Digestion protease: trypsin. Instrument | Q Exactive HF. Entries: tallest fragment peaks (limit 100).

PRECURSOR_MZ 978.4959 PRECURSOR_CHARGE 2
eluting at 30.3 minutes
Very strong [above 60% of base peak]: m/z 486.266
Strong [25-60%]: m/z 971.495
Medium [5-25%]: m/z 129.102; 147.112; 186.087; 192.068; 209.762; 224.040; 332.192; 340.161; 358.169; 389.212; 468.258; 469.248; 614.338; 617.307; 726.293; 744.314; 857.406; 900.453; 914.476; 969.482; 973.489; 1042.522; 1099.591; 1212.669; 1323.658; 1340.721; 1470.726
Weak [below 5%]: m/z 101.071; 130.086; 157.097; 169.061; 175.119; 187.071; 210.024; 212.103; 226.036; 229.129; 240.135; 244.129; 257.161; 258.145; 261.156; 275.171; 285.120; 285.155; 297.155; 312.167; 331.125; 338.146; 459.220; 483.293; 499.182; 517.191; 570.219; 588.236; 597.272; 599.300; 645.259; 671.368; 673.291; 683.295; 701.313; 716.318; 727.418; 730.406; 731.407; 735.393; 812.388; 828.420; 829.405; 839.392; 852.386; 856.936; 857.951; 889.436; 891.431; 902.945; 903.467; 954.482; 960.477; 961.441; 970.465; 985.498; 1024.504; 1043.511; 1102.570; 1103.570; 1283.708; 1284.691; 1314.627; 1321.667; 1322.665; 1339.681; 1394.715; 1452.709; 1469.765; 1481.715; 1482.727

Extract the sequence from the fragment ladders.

Precursor record: m/z 978.4959 | charge 2+ | neutral mass 1954.977 Da.

y ladder (C-terminus first), start = water + proton (19.018):
y1 147.112: +128.094 = K
y2 275.171: +128.059 = Q
y3 332.192: +57.021 = G
y4 389.212: +57.020 = G
y5 486.266: +97.054 = P
y6 617.307: +131.041 = M
y? 914.476: +297.169 = residues left unassigned
y? 971.495: +57.019 = G
y? 1099.591: +128.096 = K
y? 1212.669: +113.078 = L/I
y? 1283.708: +71.039 = A
y? 1340.721: +57.013 = G
y? 1469.765: +129.044 = E
From the end of the y ladder to the whole peptide (MH+): 486.22 = residues left unassigned

Take a proton (1.007) as the start and read the b series from the N-terminus:
b? 157.097: +156.090 = a gap that could be R, or G + V
b? 244.129: +87.032 = S
b? 358.169: +114.040 = possibly N, or G + G
b? 744.314: +386.145 = residues left unassigned
b? 857.406: +113.092 = L/I
b? 985.498: +128.092 = K
b? 1042.522: +57.024 = G
b? 1339.681: +297.159 = residues left unassigned
b? 1470.726: +131.045 = M

Given the precursor mass, the b ion at 358.169 and the y ion at 1469.765 break bonds that are 129.06 apart: E

Putting the steps together: [156.090 Da]S[114.040 Da]EEGALKG[297.159 Da]MPGGQK. This is not a full sequence. L = Leu or Ile.

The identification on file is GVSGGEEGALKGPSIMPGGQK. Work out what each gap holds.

156.090 = GV (calculated 156.090)
114.040 = GG (calculated 114.043)
297.159 = PSI (calculated 297.169)
Its calculated mass is 1954.978 Da, and the precursor gives 1954.977.

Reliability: near certain, 99%
Fragment matches:
mz,ion
147.112,y1
275.171,y2
332.192,y3
389.212,y4
486.266,y5
617.307,y6
914.476,y9
971.495,y10
1099.591,y11
1212.669,y12
1283.708,y13
1340.721,y14
1469.765,y15
735.393,y15^2
828.420,y17^2
856.936,y18^2
900.453,y19^2
157.097,b2
244.129,b3
358.169,b5
744.314,b9
857.406,b10
985.498,b11
1042.522,b12
1339.681,b15
1470.726,b16
130.086,y1-NH3
257.161,y2-H2O
258.145,y2-NH3
469.248,y5-NH3
954.482,y10-NH3
340.161,b5-H2O
839.392,b10-H2O
1024.504,b12-H2O
1321.667,b15-H2O
1322.665,b15-NH3
1452.709,b16-H2O
129.102,a2
716.318,a9
829.405,a10
969.482,precursor-H2O^2
169.061,internal-GE-H2O
186.087,internal-GQ
187.071,internal-GE
212.103,internal-PGG
331.125,internal-SGGE
101.071,imm Q
1323.658,b15-NH3 iso1